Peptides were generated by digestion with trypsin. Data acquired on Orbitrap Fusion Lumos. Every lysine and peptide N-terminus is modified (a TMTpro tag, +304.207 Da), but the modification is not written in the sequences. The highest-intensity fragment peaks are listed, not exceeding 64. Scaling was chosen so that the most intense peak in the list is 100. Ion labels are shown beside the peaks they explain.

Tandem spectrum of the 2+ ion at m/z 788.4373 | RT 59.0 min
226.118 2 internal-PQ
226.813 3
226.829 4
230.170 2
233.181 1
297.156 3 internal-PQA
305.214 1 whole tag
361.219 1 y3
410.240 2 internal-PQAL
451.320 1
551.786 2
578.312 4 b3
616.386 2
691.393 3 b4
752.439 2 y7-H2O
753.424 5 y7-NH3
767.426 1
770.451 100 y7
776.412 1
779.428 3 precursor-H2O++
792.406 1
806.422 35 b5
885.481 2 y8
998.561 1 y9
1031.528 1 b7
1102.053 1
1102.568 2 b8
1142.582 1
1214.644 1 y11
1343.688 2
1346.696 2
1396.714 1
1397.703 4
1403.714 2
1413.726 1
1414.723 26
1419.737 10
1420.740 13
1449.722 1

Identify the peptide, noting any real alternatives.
{"GSELDPQALSVR": 0.99}

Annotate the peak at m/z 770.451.
m/z 770.451 corresponds to y7, i.e. the last 7 residues (PQALSVR), charge 1+.

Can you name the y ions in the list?
y3, y7, y8, y9 and y11.

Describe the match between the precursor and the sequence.
Since the calculated m/z is 788.4367, the error works out to +0.7 ppm.